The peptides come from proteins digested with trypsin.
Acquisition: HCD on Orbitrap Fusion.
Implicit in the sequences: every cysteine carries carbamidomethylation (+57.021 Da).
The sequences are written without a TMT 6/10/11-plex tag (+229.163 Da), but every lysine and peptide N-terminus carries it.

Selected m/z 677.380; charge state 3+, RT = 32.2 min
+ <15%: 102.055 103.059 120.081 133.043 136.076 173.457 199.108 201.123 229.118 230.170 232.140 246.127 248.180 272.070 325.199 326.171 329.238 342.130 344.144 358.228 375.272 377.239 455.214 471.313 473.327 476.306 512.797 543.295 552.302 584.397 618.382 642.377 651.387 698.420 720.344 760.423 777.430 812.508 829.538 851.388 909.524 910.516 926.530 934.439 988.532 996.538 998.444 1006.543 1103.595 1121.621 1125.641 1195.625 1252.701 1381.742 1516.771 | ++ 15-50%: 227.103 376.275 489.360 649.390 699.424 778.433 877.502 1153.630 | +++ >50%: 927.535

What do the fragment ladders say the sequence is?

Precursor record: m/z 677.380 | charge 3+ | neutral mass 2029.118 Da.

y-ion series, C-terminus onward, starting at 19.018 (water plus a proton):
y1 376.275: +357.257 = K(+229.16)
y2 489.360: +113.085 = L/I
y3 649.390: +160.030 = C(+57.02)
y4 778.433: +129.043 = E
y5 877.502: +99.069 = V
y6 1006.543: +129.041 = E
y7 1103.595: +97.052 = P
MH+ exceeds the last y ion by 926.53, corresponding to unidentified residues

b series (read from the N-terminus; start 1.007, a proton):
b1 358.228: +357.221 = Q with the terminal +229.16
b2 471.313: +113.085 = L/I
b3 584.397: +113.084 = L/I
b4 699.424: +115.027 = D
b5 812.508: +113.084 = L/I
b6 927.535: +115.027 = D
b8 1153.630: +226.095 = perhaps E + P (order unknown)
b9 1252.701: +99.071 = V
b10 1381.742: +129.041 = E
Last b -> MH+ - H2O (whole peptide): 630.37 = unidentified residues

The sequence assigned to this spectrum is QLLDLDPEVECLK, and its computed mass is 2029.117 Da. The steps do not tell L from I, so the letters chosen there are not shown by the ladders.

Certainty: secure
Fragment annotation:
- 102.055: imm E
- 133.043: imm C(cam)
- 199.108: PE-28 internal
- 201.123: LD-28 internal
- 227.103: PE internal
- 229.118: LD internal
- 230.170: whole tag
- 325.199: y3^2+
- 326.171: LDP internal
- 342.130: DPE internal
- 344.144: DLD internal
- 358.228: b1
- 376.275: y1
- 455.214: LDPE internal
- 471.313: b2
- 489.360: y2
- 543.295: y7-18^2+
- 552.302: y7^2+
- 584.397: b3
- 649.390: y3
- 699.424: b4
- 760.423: y4-18
- 778.433: y4
- 812.508: b5
- 877.502: y5
- 909.524: b6-18
- 910.516: b6-17
- 927.535: b6
- 988.532: y6-18
- 1006.543: y6
- 1103.595: y7
- 1125.641: a8
- 1153.630: b8
- 1252.701: b9
- 1381.742: b10